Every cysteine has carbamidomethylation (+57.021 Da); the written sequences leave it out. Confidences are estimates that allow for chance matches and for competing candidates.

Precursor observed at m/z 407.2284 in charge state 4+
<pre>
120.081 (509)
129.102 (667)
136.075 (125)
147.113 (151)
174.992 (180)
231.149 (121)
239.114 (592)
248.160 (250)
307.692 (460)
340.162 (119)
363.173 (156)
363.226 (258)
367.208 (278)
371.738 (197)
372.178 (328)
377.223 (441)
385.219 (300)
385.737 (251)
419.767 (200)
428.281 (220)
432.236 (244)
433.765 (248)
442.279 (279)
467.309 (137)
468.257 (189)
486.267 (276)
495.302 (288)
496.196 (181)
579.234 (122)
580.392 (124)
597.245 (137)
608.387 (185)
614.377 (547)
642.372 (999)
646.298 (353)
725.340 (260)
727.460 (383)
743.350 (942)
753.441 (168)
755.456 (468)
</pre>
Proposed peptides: {"KFQRPLLPCTHTK": "99%"}
Formula: C73H120N22O18S
Calculated monoisotopic mass: 1624.8872 Da
Precursor mass error: -1.6 ppm
Share of listed intensity explained: 62%
Bonds covered: 7 of 12
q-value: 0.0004
Measured neutral mass: 1624.884 Da
Order taken from the database: K1-L6
Interpreted peaks: 120.08 = immonium F, 129.10 = y1-H2O, 147.11 = y1, 239.11 = int(TH), 248.16 = y2, 340.16 = int(THT), 363.17 = y6-H2O^2, 367.21 = y3-H2O, 372.18 = y6^2, 377.22 = b6-NH3^2, 385.22 = y3, 385.74 = b6^2, 432.24 = int(FQR), 433.77 = b7-NH3^2, 442.28 = b7^2, 468.26 = y4-H2O, 486.27 = y4, 495.30 = int(QRPL), 496.20 = int(PCTH), 597.25 = int(PCTHT), 646.30 = y5, 725.34 = y6-H2O, 743.35 = y6, 753.44 = b6-NH3

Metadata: The peptides come from proteins digested with trypsin. The instrument used was Orbitrap Fusion.